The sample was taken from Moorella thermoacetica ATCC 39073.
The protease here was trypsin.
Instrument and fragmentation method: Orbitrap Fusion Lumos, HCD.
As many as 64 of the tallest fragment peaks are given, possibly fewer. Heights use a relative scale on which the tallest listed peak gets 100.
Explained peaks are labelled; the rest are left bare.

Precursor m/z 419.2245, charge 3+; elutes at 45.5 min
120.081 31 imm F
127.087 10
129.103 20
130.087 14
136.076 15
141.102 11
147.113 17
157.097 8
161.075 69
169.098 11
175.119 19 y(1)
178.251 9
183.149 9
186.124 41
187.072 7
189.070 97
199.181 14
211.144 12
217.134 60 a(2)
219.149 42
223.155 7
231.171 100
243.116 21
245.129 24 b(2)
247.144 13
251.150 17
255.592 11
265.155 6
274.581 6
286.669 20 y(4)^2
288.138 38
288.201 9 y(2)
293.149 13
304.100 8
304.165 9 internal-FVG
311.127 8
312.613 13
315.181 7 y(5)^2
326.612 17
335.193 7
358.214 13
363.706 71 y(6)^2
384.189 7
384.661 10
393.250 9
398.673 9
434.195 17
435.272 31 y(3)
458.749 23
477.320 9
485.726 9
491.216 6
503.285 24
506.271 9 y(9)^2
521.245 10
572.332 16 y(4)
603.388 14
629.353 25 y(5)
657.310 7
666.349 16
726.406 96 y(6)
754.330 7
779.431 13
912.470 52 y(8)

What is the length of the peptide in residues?
Residue count: 11.

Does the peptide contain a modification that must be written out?
No.

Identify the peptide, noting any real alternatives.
{"PFVGEPGHFIR": "99%"}

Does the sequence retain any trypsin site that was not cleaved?
Missed cleavages: none.

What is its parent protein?
Phosphopentomutase (deoB, Q2RID0), residues 195 to 205 (other genes whose proteins hold it: 1).

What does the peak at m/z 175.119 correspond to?
m/z 175.119, ion y(1), the last residue (R), charge 1+.